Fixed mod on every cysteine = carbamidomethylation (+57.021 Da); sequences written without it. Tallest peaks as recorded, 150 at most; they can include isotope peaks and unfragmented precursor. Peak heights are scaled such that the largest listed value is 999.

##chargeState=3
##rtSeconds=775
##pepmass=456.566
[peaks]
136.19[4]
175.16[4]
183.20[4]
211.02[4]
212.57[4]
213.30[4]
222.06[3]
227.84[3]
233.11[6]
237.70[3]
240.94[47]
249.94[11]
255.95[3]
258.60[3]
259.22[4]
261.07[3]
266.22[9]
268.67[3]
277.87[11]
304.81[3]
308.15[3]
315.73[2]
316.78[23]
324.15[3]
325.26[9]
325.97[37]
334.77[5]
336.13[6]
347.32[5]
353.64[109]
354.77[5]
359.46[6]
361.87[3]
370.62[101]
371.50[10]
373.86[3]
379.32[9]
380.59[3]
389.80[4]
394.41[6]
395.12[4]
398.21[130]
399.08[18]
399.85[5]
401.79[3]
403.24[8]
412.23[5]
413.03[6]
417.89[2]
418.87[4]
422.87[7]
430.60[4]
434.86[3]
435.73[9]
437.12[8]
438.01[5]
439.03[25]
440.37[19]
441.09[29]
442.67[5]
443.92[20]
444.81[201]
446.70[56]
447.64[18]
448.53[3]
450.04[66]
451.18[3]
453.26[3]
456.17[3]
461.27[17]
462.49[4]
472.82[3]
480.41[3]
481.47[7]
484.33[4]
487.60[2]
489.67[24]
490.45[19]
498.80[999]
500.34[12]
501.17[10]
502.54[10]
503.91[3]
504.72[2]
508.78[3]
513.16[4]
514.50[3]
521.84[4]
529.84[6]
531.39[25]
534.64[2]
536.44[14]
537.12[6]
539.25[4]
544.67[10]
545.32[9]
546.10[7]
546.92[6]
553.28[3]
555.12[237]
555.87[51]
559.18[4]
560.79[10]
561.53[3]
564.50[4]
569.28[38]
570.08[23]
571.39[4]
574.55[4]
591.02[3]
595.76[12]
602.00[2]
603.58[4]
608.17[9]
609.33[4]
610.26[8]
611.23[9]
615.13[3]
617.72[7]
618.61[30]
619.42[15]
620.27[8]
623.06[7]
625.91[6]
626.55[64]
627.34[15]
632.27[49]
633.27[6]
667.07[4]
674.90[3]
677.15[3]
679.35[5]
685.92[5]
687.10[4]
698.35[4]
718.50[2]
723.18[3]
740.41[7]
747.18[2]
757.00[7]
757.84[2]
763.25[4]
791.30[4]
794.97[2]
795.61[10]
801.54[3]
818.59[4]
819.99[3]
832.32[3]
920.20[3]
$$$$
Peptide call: EEISNYTGKAQK
Probability correct: 99%
Alternatives: nothing close
PTMs: none
Monoisotopic mass: 1366.6729 Da
Bond coverage: 5 of 11
Protein: Aldehyde-alcohol dehydrogenase (C8U37_1337, A0A2T5I843)
Organism: Trichococcus patagoniensis
Fragment matches: y9^2+ (498.80); y10^2+ or b5-18 (555.12); y7^2+ (398.21); y10^3+ (370.62); y6 (632.27); b2-18 (240.94); b4-18 (441.09); y5 (531.39); y9-18^2+ (489.67); y6^2+ (316.78); y6 13C (633.27)

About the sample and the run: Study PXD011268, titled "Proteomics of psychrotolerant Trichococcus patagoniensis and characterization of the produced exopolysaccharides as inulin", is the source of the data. Sample from Trichococcus patagoniensis. Experimental condition: strain: DSM 18806T; material: cells; treatment: growth at 30 °C; extract: French press lysate, in-gel tryptic digest; fraction: gel slice a. Enzyme: trypsin. MS/MS on LTQ Orbitrap, fragmentation by CID. The fragment scans are low resolution (about ±0.5 m/z).